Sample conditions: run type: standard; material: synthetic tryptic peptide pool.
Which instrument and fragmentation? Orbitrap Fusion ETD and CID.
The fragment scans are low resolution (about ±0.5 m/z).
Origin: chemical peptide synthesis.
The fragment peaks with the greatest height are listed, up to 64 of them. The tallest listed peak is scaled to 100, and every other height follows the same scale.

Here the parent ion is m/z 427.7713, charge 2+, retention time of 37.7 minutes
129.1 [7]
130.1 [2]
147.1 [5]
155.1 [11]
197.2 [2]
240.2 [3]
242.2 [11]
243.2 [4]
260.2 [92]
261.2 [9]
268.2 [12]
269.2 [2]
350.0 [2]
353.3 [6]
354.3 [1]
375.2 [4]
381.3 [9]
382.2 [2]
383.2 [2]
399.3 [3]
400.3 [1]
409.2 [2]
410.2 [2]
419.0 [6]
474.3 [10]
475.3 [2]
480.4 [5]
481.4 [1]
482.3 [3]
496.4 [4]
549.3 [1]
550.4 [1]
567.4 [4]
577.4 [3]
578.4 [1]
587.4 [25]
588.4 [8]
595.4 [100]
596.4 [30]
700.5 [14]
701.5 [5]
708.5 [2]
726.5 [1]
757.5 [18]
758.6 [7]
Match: PGIIVDLK
Confidence in the match: firm, 99%
Mods: none; Elemental formula: C40H71N9O11; Intensity explained: 89%
What each peak is: y1-H2O (129.1); y1 (147.1); b2 (155.1); a3 (240.2); y2-H2O (242.2); y2 (260.2); b3 (268.2); a4 (353.3); y3 (375.2); b4 (381.3); b4 iso1 (382.2); y4 (474.3); y4 iso1 (475.3); b5 (480.4); b5 iso1 (481.4); a6 (567.4); b6-H2O (577.4); b6-H2O iso1 (578.4); y5 (587.4); y5 iso1 (588.4); b6 (595.4); b6 iso1 (596.4); y6 (700.5); y6 iso1 (701.5); b7 (708.5); y7 (757.5); y7 iso1 (758.6)